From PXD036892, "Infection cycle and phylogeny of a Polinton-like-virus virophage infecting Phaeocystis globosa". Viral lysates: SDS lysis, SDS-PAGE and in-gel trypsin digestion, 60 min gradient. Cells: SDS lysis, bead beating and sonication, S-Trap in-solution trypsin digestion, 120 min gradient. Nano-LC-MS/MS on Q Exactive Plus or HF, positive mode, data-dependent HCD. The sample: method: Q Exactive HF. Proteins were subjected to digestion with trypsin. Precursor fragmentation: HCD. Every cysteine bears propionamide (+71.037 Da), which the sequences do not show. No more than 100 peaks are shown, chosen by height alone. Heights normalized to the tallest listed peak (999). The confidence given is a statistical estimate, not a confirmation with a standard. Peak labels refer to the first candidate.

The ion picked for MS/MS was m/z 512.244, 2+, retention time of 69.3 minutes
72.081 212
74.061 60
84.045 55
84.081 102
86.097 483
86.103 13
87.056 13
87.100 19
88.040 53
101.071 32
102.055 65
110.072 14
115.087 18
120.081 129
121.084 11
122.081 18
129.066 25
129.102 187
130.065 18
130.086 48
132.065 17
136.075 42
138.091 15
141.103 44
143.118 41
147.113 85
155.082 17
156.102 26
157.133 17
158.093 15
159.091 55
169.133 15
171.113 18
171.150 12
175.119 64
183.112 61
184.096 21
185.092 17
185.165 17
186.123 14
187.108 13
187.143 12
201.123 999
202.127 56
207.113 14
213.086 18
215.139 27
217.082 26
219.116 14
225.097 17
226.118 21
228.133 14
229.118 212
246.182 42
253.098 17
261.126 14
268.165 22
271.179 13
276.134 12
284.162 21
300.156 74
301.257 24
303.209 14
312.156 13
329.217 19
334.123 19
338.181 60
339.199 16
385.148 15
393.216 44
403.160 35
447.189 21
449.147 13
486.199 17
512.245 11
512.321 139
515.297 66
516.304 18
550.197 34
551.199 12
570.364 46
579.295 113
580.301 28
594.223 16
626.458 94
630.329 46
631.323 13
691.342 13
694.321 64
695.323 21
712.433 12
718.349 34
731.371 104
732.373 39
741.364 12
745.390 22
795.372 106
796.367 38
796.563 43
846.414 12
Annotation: imm V = 72.081 | imm T = 74.061 | imm K-NH3 = 84.081 | imm L/I = 86.097 | imm L/I isotope = 87.100 | a1 = 88.040 | y1-H2O = 129.102 | y1-NH3 = 130.086 | y1 = 147.113 | imm W = 159.091 | int(LT-CO) = 187.143 | a2 = 201.123 | a2 isotope = 202.127 | int(LT) = 215.139 | int(TD) = 217.082 | b2 = 229.118 | y2 = 246.182 | b3-H2O = 312.156 | y3-CH4SO = 329.217 | int(WM[Oxidation]) = 334.123 | int(TDW-H2O) = 385.148 | y3 = 393.216 | int(TDW) = 403.160 | int(DWM[Oxidation]) = 449.147 | parent++ = 512.245 | y4-CH4SO = 515.297 | y4-CH4SO isotope = 516.304 | int(TDWM[Oxidation]) = 550.197 | int(TDWM[Oxidation]) isotope = 551.199 | y4 = 579.295 | y4 isotope = 580.301 | y5 = 694.321 | y5 isotope = 695.323 | y6-CH4SO = 731.371 | y6-CH4SO isotope = 732.373 | y6 = 795.372
Assignment: DLTDWM[Oxidation]VK, 0.99
Calculated mass: 1022.4743 Da
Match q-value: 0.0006
From protein: Actin (PCOR1465_LOCUS849, A0A7S1MZG9)
Measured neutral mass: 1022.473 Da